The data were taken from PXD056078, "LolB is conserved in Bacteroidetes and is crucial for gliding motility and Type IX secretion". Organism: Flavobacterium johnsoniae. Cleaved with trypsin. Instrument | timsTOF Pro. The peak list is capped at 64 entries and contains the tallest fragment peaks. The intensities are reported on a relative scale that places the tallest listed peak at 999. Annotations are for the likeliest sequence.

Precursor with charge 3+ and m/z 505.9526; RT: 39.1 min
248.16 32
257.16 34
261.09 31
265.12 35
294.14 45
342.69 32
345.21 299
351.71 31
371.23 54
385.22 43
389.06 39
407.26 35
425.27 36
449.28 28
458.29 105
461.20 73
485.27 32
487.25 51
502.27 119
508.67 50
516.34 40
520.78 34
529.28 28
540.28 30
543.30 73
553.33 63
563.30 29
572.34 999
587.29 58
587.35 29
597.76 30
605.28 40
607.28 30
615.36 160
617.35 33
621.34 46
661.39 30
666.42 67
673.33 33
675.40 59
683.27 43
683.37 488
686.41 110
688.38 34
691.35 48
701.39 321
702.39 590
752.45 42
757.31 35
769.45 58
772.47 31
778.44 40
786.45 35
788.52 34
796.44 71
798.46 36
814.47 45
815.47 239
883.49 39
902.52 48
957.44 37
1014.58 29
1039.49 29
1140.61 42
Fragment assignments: 248.16 is y2 +TK, 345.21 is y3 +P, 458.29 is y4 +L, 572.34 is y6 +GG, 701.39 is y7 +E, 814.47 is y8 +L, 1014.58 is y10 +LS, 371.23 is b3 +KLE, 502.27 is b4 +M, 615.36 is b5 +L, 702.39 is b6 +S, 815.47 is b7 +L, 683.37 is y7-H2O, 796.44 is y8-H2O, 883.49 is y9-H2O, 342.69 is b6-H2O^2, 520.78 is b10-H2O^2, 261.09 is int EM, 461.20 is int EMLS
Ranked matches:
1. KLEMLSLEGGLPTK - firm, 99%
Modifications: none
Calculated monoisotopic mass: 1514.8378 Da
Matched intensity: 67%
Bond coverage: 9 of 13